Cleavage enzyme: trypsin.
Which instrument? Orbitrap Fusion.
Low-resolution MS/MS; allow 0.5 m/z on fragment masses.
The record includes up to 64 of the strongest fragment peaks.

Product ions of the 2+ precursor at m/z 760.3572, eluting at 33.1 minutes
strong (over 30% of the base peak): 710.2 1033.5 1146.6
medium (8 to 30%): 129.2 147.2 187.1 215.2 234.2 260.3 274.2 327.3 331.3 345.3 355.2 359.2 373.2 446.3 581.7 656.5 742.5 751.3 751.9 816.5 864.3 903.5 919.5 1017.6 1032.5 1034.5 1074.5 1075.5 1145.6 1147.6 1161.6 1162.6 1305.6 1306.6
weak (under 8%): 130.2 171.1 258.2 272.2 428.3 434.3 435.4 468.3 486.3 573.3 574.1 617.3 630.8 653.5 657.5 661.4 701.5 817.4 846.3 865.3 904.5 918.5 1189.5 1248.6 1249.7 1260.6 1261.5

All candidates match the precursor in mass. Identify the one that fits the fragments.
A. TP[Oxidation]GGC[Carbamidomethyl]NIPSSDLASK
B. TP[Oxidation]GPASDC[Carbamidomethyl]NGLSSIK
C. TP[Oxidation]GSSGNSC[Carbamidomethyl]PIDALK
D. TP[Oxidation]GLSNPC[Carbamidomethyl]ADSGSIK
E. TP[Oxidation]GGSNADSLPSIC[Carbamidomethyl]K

C

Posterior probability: 90%
Fragment assignments: 129.2 (y1-H2O), 147.2 (y1), 187.1 (a2), 215.2 (b2), 260.3 (y2), 272.2 (b3), 331.3 (y3), 359.2 (b4), 446.3 (y4 or b5), 617.3 (b7), 653.5 (y13++), 656.5 (y6), 657.5 (y6 13C), 710.2 (y14++), 751.3 (p-H2O++), 816.5 (y7), 817.4 (y7 13C), 846.3 (b9-H2O), 864.3 (b9), 865.3 (b9 13C), 903.5 (y8), 904.5 (y8 13C), 1017.6 (y9), 1074.5 (b11 or y10), 1161.6 (y11), 1162.6 (y11 13C), 1189.5 (b12), 1248.6 (y12), 1249.7 (y12 13C), 1260.6 (b13), 1261.5 (b13 13C), 1305.6 (y13), 1306.6 (y13 13C)